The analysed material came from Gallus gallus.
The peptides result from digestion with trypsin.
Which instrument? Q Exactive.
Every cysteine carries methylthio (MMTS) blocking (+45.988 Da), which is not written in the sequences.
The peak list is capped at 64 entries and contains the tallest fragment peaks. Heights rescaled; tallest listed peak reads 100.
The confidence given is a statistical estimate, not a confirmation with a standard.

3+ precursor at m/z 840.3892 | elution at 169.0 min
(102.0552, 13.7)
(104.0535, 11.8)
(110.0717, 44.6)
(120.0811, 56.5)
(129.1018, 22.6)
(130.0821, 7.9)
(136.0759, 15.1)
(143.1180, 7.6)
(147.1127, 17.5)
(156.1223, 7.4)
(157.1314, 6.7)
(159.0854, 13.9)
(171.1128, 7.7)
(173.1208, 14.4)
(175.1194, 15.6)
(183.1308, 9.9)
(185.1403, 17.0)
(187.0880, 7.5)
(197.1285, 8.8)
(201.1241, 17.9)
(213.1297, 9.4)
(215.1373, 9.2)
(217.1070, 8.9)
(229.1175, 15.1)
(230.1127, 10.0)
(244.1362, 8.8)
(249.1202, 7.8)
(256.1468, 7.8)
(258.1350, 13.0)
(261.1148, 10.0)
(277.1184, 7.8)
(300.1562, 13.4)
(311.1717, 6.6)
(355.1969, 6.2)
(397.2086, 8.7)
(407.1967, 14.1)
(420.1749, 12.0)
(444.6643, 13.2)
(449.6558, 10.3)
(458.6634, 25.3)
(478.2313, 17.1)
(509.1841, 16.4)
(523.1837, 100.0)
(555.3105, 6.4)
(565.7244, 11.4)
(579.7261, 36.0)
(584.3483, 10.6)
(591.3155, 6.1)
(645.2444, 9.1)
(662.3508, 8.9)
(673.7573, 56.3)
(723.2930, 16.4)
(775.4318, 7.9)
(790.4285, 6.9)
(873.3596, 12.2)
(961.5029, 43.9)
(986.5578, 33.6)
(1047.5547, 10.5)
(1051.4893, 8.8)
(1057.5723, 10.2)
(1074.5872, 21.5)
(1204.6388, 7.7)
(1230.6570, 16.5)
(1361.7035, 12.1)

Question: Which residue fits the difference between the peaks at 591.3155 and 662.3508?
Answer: Peak-to-peak difference 71.0353; matches alanine (A), residue mass 71.0371.

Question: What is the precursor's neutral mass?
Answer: From (m/z − 1.00728) × 3 we get 2518.146 Da.

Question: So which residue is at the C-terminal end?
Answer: Lysine, symbol K.

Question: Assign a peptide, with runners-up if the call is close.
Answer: CGHNAYSHEIMGVLGELALAMEK
Certainty: 99%

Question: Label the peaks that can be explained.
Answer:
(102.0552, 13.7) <imm(E)>
(104.0535, 11.8) <imm(M)>
(110.0717, 44.6) <imm(H)>
(120.0811, 56.5) <?>
(129.1018, 22.6) <y1-H2O+>
(130.0821, 7.9) <?>
(136.0759, 15.1) <imm(Y)>
(143.1180, 7.6) <internal LG-CO>
(147.1127, 17.5) <y1+>
(156.1223, 7.4) <?>
(157.1314, 6.7) <?>
(159.0854, 13.9) <?>
(171.1128, 7.7) <internal LG>
(173.1208, 14.4) <?>
(175.1194, 15.6) <?>
(183.1308, 9.9) <?>
(185.1403, 17.0) <?>
(187.0880, 7.5) <?>
(197.1285, 8.8) <?>
(201.1241, 17.9) <?>
(213.1297, 9.4) <?>
(215.1373, 9.2) <?>
(217.1070, 8.9) <?>
(229.1175, 15.1) <?>
(230.1127, 10.0) <?>
(244.1362, 8.8) <?>
(249.1202, 7.8) <?>
(256.1468, 7.8) <?>
(258.1350, 13.0) <?>
(261.1148, 10.0) <?>
(277.1184, 7.8) <?>
(300.1562, 13.4) <internal LGE>
(311.1717, 6.6) <?>
(355.1969, 6.2) <?>
(397.2086, 8.7) <?>
(407.1967, 14.1) <y3+>
(420.1749, 12.0) <?>
(444.6643, 13.2) <?>
(449.6558, 10.3) <b8-H2O++>
(458.6634, 25.3) <b8++>
(478.2313, 17.1) <y4+>
(509.1841, 16.4) <?>
(523.1837, 100.0) <b9++>
(555.3105, 6.4) <?>
(565.7244, 11.4) <?>
(579.7261, 36.0) <b10++>
(584.3483, 10.6) <?>
(591.3155, 6.1) <y5+>
(645.2444, 9.1) <b11++>
(662.3508, 8.9) <y6+>
(673.7573, 56.3) <b12++>
(723.2930, 16.4) <b13++>
(775.4318, 7.9) <y7+>
(790.4285, 6.9) <?>
(873.3596, 12.2) <?>
(961.5029, 43.9) <y9+>
(986.5578, 33.6) <?>
(1047.5547, 10.5) <?>
(1051.4893, 8.8) <?>
(1057.5723, 10.2) <y10-NH3+>
(1074.5872, 21.5) <y10+>
(1204.6388, 7.7) <?>
(1230.6570, 16.5) <?>
(1361.7035, 12.1) <y13+>

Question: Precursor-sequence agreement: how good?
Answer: Calculated m/z: 840.3898; error: -0.8 ppm.

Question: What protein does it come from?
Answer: Aldehyde dehydrogenase (ALDH3A2, A0A8V1AKL9), residues 55 to 77 (shared; other genes: 1).

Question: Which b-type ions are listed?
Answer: b8, b9, b10, b11, b12 and b13.

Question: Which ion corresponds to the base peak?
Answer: The signal at m/z 523.1837 is annotated b9++: the first 9 residues (CGHNAYSHE), charge 2+.